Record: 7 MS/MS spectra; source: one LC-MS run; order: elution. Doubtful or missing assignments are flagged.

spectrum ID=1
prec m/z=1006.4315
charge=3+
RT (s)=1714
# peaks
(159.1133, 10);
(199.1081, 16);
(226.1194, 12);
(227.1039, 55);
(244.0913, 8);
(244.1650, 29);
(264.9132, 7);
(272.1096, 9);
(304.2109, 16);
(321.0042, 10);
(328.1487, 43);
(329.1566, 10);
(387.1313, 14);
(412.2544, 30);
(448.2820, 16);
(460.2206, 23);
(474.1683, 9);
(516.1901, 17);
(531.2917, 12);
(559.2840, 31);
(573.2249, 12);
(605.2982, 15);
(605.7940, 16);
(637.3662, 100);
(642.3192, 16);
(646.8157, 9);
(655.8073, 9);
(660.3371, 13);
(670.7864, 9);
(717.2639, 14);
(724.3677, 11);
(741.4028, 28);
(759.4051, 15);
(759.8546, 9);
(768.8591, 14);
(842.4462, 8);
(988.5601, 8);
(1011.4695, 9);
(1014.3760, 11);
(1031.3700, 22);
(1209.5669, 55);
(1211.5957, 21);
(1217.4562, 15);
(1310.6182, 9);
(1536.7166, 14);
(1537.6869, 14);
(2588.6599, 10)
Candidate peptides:
  SVPC(cam)DSNEANEMM(ox)PETPTGDSDPQPAPK, tentative, 45%
  SVPC(cam)DSNEANEM(ox)MPETPTGDSDPQPAPK, tentative, 45%
Precursor neutral mass: 3016.273 Da
Peak annotations for the leading candidate:
  244.1650 y(2)
  412.2544 y(4)
  637.3662 y(6)
  1011.4695 y(10)
  1209.5669 y(12)
  1310.6182 y(13)
  655.8073 y(13)^2
  1536.7166 y(15)
  768.8591 y(15)^2
  646.8157 y(13)-H2O^2
  759.8546 y(15)-H2O^2
  159.1133 a(2)
  328.1487 internal PET

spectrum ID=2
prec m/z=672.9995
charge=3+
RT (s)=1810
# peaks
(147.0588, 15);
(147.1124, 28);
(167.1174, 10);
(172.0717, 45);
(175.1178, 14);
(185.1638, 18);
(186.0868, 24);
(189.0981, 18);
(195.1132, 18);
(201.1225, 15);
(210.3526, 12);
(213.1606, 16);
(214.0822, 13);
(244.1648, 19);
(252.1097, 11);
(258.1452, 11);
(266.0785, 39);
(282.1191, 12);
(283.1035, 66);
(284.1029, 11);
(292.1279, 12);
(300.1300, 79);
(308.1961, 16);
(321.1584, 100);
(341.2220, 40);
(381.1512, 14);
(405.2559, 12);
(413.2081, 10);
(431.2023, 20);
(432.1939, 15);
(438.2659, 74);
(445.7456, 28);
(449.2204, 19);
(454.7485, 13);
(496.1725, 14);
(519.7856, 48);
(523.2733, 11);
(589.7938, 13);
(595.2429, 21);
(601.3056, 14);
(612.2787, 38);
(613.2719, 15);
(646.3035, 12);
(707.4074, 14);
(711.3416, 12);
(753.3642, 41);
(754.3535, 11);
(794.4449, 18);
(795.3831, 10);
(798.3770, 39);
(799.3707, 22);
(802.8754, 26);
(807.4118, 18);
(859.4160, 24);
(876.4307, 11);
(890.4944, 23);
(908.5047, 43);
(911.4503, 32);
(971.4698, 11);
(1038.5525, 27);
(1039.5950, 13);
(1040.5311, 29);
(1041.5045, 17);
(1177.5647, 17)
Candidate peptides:
  NGQLVVDNHEISVYQC(pam)K, fairly confident, 90%
Theoretical neutral mass: 2015.9735 Da
Matched intensity: 52%
Precursor neutral mass: 2015.977 Da
Stretches of unproven order: N1-G2, V6-D7, H9-E10
Peak annotations:
  147.1124 y(1)
  321.1584 y(2)
  449.2204 y(3)
  612.2787 y(4)
  711.3416 y(5)
  798.3770 y(6)
  911.4503 y(7)
  1177.5647 y(9)
  646.3035 y(10)^2
  753.3642 y(12)^2
  802.8754 y(13)^2
  859.4160 y(14)^2
  172.0717 b(2)
  300.1300 b(3)
  413.2081 b(4)
  431.2023 y(3)-H2O
  432.1939 y(3)-NH3
  595.2429 y(4)-NH3
  282.1191 b(3)-H2O
  283.1035 b(3)-NH3
  601.3056 b(11)-H2O^2
  185.1638 internal LV-CO
  186.0868 internal GQ
  201.1225 internal IS
  213.1606 internal LV
  252.1097 internal NH
  292.1279 internal YQ
  381.1512 internal NHE

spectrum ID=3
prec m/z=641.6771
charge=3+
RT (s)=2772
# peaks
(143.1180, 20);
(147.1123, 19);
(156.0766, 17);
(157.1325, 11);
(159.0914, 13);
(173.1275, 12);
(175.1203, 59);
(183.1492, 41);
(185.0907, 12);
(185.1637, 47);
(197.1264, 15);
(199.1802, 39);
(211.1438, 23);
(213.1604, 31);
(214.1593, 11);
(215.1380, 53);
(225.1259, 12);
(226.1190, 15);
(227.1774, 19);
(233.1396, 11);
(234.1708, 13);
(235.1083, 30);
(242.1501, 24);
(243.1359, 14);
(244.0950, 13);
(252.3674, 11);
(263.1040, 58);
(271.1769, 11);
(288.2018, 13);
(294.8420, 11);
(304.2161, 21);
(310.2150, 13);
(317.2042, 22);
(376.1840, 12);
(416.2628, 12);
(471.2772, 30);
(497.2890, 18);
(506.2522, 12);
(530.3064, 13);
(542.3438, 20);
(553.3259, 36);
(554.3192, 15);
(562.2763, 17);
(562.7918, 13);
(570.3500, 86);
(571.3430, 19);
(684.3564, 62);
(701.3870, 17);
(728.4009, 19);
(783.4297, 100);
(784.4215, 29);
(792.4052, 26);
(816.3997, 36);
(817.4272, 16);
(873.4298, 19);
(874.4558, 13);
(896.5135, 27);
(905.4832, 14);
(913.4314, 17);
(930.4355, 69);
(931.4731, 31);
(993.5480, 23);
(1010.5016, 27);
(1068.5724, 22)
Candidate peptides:
  TKSPGVMDNPLVMHQLR, fairly confident, 90%
Theoretical neutral mass: 1921.9866 Da
Matched intensity: 33%
Precursor neutral mass: 1922.009 Da
Stretches of unproven order: T1-S3, P4-D8
Peak annotations:
  175.1203 y(1)
  288.2018 y(2)
  416.2628 y(3)
  553.3259 y(4)
  684.3564 y(5)
  783.4297 y(6)
  896.5135 y(7)
  993.5480 y(8)
  497.2890 y(8)^2
  554.3192 y(9)^2
  159.0914 b(3)^2
  816.3997 b(8)
  930.4355 b(9)
  271.1769 y(2)-NH3
  562.2763 b(11)-NH3^2
  310.2150 internal PLV

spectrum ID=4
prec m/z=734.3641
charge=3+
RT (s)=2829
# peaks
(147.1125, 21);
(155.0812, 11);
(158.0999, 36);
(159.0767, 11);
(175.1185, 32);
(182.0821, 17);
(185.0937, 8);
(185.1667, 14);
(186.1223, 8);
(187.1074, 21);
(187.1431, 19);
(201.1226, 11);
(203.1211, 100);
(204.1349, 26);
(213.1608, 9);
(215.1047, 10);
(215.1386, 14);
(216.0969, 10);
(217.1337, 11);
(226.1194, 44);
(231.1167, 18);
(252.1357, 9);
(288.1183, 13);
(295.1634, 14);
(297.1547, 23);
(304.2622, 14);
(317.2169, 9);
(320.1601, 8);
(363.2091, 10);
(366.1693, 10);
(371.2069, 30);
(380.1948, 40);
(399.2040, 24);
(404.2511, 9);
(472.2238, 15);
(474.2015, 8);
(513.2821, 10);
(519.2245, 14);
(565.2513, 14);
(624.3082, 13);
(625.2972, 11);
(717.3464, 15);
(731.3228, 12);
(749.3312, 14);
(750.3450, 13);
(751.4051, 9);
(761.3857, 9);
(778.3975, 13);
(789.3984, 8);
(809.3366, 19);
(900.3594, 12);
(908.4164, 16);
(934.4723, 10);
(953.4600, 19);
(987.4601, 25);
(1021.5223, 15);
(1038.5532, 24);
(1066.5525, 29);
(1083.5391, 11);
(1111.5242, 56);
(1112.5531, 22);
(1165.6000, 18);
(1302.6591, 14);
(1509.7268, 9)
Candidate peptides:
  NQQGHPSPPPAPGPFPQATLY, fairly confident, 90%
Theoretical neutral mass: 2200.0702 Da
Matched intensity: 16%
Precursor neutral mass: 2200.070 Da
Stretches of unproven order: N1-H5, P6-S7, P10-A11, P12-F15, P16-T19
Peak annotations:
  182.0821 y(1)
  295.1634 y(2)
  565.2513 b(5)
  749.3312 b(7)
  472.2238 b(9)^2
  1111.5242 b(11)
  1509.7268 b(15)
  731.3228 b(7)-H2O
  366.1693 b(7)-H2O^2
  624.3082 b(13)-H2O^2
  1083.5391 a(11)

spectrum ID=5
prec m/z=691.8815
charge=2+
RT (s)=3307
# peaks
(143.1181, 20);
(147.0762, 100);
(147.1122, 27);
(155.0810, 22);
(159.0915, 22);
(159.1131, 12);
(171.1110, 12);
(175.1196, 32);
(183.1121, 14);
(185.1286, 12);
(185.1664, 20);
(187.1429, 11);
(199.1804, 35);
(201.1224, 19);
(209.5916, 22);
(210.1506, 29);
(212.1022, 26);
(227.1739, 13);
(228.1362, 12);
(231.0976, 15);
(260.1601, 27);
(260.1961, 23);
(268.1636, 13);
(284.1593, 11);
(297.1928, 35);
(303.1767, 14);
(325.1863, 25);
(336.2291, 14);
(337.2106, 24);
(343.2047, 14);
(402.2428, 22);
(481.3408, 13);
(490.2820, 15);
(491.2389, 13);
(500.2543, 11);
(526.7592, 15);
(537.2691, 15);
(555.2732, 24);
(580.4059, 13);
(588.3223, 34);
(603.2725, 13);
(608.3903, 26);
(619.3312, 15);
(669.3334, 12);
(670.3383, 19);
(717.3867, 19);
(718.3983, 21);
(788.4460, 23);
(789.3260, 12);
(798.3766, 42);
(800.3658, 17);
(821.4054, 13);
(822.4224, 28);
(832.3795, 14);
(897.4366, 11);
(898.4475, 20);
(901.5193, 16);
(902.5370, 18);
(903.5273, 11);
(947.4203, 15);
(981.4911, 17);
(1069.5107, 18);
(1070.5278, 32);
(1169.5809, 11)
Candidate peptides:
  TEGPAVGPLISTLQ, leaning, 80%
Precursor neutral mass: 1381.748 Da
Peak annotations:
  147.0762 y(1)
  260.1601 y(2)
  231.0976 b(2)
  555.2732 b(6)
  537.2691 b(6)-H2O

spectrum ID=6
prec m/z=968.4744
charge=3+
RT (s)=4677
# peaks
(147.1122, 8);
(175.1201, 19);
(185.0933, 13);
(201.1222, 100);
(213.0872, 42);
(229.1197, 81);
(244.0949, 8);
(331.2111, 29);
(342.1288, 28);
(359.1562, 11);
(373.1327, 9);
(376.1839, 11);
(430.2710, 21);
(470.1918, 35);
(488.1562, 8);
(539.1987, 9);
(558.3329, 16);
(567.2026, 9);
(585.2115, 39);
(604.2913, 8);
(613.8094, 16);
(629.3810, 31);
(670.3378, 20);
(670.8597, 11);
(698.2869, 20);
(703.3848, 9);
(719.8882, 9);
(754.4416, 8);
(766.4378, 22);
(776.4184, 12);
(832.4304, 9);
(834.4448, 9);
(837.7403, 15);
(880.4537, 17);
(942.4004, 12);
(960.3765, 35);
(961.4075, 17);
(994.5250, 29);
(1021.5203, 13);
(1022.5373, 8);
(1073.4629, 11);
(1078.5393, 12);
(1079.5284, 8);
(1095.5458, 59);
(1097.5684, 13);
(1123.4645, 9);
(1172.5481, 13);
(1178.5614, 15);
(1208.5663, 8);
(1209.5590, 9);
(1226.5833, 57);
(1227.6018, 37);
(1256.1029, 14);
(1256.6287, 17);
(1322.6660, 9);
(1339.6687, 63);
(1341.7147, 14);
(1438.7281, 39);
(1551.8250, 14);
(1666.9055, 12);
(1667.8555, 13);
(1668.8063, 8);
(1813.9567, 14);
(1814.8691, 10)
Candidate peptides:
  DLYPDEQDLFDIVLMTNNHAQVGVR at M+1, confident, 99%
Theoretical neutral mass: 2901.3967 Da
Matched intensity: 68%
Precursor neutral mass: 2902.401 Da (M+1 peak)
Stretches of unproven order: D1-L2, P4-Q7, D8-L9, F10-D11, G23-V24
Peak annotations:
  175.1201 y(1)
  331.2111 y(3)
  430.2710 y(4)
  558.3329 y(5)
  629.3810 y(6)
  766.4378 y(7)
  880.4537 y(8)
  994.5250 y(9)
  1095.5458 y(10)
  1226.5833 y(11)
  613.8094 y(11)^2
  1339.6687 y(12)
  670.3378 y(12)^2
  1438.7281 y(13)
  719.8882 y(13)^2
  1551.8250 y(14)
  776.4184 y(14)^2
  1813.9567 y(16)
  1021.5203 y(18)^2
  1256.1029 y(22)^2
  837.7403 y(22)^3
  229.1197 b(2)
  1078.5393 y(10)-NH3
  1208.5663 y(11)-H2O
  1209.5590 y(11)-NH3
  1322.6660 y(12)-NH3
  201.1222 a(2)
  213.0872 internal PD
  342.1288 internal PDE
  373.1327 internal DEQ
  376.1839 internal DLF
  488.1562 internal DEQD
  585.2115 internal PDEQD

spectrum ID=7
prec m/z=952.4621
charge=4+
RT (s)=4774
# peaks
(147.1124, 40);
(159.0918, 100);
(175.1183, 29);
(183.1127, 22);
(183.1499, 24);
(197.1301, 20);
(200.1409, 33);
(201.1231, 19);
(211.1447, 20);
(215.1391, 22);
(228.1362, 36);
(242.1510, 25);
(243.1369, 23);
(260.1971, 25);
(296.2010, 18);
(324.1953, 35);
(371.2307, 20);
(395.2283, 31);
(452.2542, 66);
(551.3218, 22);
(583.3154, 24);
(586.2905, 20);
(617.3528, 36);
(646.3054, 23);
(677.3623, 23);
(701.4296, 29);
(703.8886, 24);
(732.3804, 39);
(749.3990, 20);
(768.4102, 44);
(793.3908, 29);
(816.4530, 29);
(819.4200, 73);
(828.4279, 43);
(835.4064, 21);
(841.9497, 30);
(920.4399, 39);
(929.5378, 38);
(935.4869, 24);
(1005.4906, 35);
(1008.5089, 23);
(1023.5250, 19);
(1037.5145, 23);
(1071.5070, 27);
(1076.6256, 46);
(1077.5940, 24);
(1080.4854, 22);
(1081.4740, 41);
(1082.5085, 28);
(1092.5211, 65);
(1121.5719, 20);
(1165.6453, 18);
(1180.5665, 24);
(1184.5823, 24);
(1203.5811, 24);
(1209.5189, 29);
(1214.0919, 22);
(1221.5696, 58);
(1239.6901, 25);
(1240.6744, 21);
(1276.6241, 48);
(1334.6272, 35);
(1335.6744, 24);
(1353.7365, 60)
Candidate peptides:
  KIENISHLTELQEFWM(ox)NDNLLESWSDLDELK at M+1, tentative, 45%
  KIENISHLTELQEFWM(ox)NDN(deam)LLESWSDLDELK, doubtful, 20%
  KIENISHLTELQEFWM(ox)N(deam)DNLLESWSDLDELK, doubtful, 15%
  KIENISHLTELQEFW(ox)MNDNLLESWSDLDELK at M+1, doubtful, 15%
Precursor neutral mass: 3805.819 Da (M+1 peak)
Peak annotations for the leading candidate:
  147.1124 y(1)
  260.1971 y(2)
  617.3528 y(5)
  732.3804 y(6)
  819.4200 y(7)
  1005.4906 y(8)
  1092.5211 y(9)
  1221.5696 y(10)
  371.2307 b(3)
  243.1369 b(4)^2
  583.3154 b(10)^2
  703.8886 b(12)^2
  768.4102 b(13)^2
  841.9497 b(14)^2
  1008.5089 b(16)^2
  159.0918 Imm-W

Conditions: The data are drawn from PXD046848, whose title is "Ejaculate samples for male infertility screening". Species of origin: Homo sapiens. Recorded for this sample: material: spermatozoa; clinical group: healthy normozoospermic fertile. The sample was digested using trypsin. Instrument for these spectra: Q Exactive HF.